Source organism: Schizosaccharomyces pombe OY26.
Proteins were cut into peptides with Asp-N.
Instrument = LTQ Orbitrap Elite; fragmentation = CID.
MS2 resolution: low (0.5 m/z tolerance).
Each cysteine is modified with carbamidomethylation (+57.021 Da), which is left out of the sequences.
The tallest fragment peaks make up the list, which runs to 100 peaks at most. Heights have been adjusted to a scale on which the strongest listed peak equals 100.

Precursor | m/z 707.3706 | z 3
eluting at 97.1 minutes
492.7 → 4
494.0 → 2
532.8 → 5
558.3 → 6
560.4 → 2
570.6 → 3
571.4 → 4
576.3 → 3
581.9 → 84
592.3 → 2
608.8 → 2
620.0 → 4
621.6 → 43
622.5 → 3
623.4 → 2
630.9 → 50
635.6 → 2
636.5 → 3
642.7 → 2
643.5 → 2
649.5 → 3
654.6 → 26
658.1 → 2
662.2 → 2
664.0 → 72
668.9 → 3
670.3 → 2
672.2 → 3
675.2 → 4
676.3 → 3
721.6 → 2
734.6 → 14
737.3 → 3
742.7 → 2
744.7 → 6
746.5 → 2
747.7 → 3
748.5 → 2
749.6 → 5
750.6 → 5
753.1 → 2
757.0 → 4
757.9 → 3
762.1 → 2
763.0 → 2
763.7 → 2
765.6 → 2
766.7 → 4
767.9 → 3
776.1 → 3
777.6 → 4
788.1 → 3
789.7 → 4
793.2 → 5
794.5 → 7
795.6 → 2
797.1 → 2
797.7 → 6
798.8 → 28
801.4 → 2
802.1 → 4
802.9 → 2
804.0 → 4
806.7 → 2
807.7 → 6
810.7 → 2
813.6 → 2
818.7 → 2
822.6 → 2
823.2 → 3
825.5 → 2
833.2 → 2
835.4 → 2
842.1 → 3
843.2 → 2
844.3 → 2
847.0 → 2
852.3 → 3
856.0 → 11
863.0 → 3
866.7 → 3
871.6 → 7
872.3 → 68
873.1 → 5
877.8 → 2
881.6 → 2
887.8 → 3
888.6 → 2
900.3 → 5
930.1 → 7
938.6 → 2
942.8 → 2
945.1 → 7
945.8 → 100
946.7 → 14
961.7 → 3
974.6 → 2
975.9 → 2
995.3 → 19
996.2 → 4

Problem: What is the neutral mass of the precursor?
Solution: From (m/z − 1.00728) × 3 we get 2119.090 Da.

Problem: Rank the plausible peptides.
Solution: {"DMIQRRALPTDAVQM(ox)FVL": "90%"}

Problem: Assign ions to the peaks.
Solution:
* 945.8 = b16(2+)
* 581.9 = b15(3+)
* 664.0 = b17(3+)
* 872.3 = b15(2+)
* 630.9 = b16(3+)
* 798.8 = b14(2+)
* 995.3 = b17(2+)
* 734.6 = b13(2+)